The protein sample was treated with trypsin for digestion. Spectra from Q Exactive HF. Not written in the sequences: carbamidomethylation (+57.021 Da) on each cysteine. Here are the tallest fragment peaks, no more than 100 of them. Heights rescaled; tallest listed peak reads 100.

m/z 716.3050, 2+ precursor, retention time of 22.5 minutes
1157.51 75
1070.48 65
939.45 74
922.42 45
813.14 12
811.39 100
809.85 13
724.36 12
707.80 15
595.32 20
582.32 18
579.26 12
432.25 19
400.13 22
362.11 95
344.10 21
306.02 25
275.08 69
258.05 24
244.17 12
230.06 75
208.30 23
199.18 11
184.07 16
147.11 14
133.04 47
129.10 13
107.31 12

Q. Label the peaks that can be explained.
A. 147.11: y1, 432.25: y3, 595.32: y4, 724.36: y5, 811.39: y6, 939.45: y7, 1070.48: y8, 1157.51: y9, 579.26: y9^2, 275.08: b2, 362.11: b3, 129.10: y1-H2O, 922.42: y7-NH3, 258.05: b2-NH3, 344.10: b3-H2O, 133.04: a1, 707.80: p-NH3^2

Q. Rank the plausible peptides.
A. CNSMQSEYREK
Est. probability: 99%